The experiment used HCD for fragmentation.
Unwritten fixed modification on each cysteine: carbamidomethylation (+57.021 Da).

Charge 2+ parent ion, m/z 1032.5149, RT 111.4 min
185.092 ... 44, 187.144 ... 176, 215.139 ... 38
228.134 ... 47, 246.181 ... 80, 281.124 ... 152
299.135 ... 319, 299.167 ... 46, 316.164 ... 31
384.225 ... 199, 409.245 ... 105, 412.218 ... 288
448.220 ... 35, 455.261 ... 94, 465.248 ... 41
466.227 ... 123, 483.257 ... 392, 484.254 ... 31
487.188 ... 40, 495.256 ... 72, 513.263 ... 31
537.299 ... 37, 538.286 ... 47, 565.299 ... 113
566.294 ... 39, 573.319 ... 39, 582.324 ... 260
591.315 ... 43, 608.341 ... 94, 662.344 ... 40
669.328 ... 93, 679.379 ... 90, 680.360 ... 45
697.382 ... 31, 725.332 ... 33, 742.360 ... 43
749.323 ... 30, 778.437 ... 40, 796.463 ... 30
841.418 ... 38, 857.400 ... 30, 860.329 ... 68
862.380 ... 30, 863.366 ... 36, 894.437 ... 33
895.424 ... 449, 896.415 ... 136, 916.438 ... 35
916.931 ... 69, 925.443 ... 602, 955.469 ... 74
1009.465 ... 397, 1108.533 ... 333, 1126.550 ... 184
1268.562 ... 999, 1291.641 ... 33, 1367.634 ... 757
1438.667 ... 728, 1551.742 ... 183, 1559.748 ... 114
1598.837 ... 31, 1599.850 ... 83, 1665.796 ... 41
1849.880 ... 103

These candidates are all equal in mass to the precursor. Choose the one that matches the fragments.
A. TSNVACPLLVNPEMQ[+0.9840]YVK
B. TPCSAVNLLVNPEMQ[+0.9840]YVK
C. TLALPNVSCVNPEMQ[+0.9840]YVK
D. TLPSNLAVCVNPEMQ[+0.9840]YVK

Answer: D, TLPSNLAVCVNPEMQ[+0.9840]YVK. Matches among the b and y ions: 7 for A, 7 for B, 12 for C and 18 for D.

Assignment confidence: 99%
Fragment annotation: [(185.092, "PS internal"), (187.144, "a2"), (215.139, "b2"), (228.134, "NL internal"), (246.181, "y2"), (281.124, "PSN-H2O internal"), (299.135, "PSN internal"), (409.245, "y3"), (412.218, "LPSN internal"), (483.257, "PSNLA internal"), (487.188, "PEMQ[+0.9840] internal"), (495.256, "b5-H2O"), (513.263, "b5"), (538.286, "y4"), (582.324, "PSNLAV internal"), (608.341, "b6-H2O"), (669.328, "y5"), (679.379, "b7-H2O"), (680.360, "b7-NH3"), (697.382, "b7"), (778.437, "b8-H2O"), (796.463, "b8"), (895.424, "y7"), (916.438, "y16-H2O^2+"), (916.931, "y16-NH3^2+"), (925.443, "y16^2+"), (1009.465, "y8"), (1108.533, "y9"), (1268.562, "y10"), (1367.634, "y11"), (1438.667, "y12"), (1551.742, "y13"), (1665.796, "y14"), (1849.880, "y16")]